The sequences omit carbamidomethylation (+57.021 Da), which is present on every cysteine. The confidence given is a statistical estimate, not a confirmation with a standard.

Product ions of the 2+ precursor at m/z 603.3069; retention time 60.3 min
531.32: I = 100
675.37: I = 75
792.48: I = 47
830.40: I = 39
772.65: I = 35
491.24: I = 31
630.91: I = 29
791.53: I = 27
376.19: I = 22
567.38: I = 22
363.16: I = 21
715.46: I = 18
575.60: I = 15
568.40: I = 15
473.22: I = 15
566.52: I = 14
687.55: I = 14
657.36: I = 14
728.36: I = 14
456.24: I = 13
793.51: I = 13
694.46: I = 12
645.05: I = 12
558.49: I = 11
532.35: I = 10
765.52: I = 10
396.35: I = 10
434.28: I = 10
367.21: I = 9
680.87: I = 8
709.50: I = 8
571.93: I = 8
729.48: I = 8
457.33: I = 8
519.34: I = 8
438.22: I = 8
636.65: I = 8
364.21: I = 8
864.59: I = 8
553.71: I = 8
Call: (fo)-SFIDLAPASEK
How sure: 80%
Not ruled out: S(fo)FIDLAPASEK (5%)
Measured neutral mass: 1204.599 Da
Assigned peaks (top candidate):
363.16	y3
376.19	b3
434.28	y4
473.22	b4-H2O
491.24	b4
531.32	y5
532.35	y5 13C
657.36	b6-H2O
675.37	b6
715.46	y7
830.40	y8

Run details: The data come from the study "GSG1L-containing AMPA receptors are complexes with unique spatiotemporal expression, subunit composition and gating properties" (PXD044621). Sampled organism(s): Rattus norvegicus. Recorded for this sample: material: brain membranes; extract: affinity purified protein complexes, in-gel tryptic digest. For digestion, trypsin was used. Source instrument: LTQ Orbitrap Elite. The fragment scans are low resolution (about ±0.5 m/z).